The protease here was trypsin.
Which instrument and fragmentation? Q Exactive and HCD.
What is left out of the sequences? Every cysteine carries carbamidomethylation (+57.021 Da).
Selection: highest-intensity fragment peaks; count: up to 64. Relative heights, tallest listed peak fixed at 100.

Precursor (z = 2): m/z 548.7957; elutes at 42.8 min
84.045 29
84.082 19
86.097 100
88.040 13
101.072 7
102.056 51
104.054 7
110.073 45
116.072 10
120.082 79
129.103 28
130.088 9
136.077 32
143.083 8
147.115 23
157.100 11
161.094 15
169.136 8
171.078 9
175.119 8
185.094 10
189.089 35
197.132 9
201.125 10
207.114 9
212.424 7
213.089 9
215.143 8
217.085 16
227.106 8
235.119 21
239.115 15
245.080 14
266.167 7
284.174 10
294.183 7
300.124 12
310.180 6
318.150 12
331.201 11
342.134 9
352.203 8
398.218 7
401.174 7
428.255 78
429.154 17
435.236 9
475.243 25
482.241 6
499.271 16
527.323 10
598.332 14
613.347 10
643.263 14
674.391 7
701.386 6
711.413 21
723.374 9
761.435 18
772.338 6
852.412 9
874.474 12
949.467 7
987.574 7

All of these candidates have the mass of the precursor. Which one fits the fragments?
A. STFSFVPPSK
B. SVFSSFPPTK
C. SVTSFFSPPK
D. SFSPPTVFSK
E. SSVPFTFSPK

STFSFVPPSK, labeled A.

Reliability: 0.99
Ion assignments: [(84.082, "imm K-NH3"), (120.082, "imm F"), (129.103, "y1-H2O"), (130.088, "y1-NH3"), (147.115, "y1"), (161.094, "a2"), (171.078, "b2-H2O"), (189.089, "b2"), (294.183, "internal VPP"), (318.150, "b3-H2O"), (331.201, "y3"), (428.255, "y4"), (527.323, "y5"), (674.391, "y6")]